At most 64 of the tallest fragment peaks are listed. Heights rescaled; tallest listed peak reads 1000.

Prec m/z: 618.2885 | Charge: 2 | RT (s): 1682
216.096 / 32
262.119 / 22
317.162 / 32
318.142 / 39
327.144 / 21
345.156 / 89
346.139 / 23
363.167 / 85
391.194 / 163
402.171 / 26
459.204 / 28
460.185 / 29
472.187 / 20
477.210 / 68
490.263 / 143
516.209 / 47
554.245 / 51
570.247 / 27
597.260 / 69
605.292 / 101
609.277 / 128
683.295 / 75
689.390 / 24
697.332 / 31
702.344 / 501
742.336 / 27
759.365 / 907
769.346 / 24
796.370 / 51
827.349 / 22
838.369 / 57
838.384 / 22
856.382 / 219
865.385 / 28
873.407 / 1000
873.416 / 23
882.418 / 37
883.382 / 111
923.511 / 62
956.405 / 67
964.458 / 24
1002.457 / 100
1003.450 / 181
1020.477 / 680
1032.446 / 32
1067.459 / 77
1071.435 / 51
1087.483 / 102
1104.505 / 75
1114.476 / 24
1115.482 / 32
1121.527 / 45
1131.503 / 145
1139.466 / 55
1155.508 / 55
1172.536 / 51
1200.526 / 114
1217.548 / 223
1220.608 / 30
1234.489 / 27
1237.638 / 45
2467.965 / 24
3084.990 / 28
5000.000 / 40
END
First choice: NTFNGPDVTDR [secure]
Chemical formula: C51H78N16O20
Monoisotopic mass: 1234.5578 Da
Explained intensity: 68%
Measured neutral mass: 1234.562 Da
Annotated peaks:
| m/z | ion |
|---|---|
| 873.41 | y8 |
| 759.37 | y7 |
| 1020.48 | y9 |
| 702.34 | y6 |
| 856.38 | y8-NH3 |
| 1003.45 | y9-NH3 |
| 391.19 | y3 |
| 490.26 | y4 |
| 609.28 | p-H2O²⁺ |
| 605.29 | y5 |
| 1002.46 | y9-H2O |
| 345.16 | b3-H2O |
| 363.17 | b3 |
| 1104.51 | y10-NH3 |
| 477.21 | b4 |
| 1121.53 | y10 |
| 216.10 | b2 |
| 460.19 | b4-NH3 |
| 459.20 | b4-H2O |
| 742.34 | y7-NH3 |
| 346.14 | b3-NH3 |
| 262.12 | internal FN |

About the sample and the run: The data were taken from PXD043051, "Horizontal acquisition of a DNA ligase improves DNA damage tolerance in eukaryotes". Sample species: Adineta vaga. The sample: material: whole animal soluble protein extract. The protease here was trypsin. Source instrument: timsTOF Pro.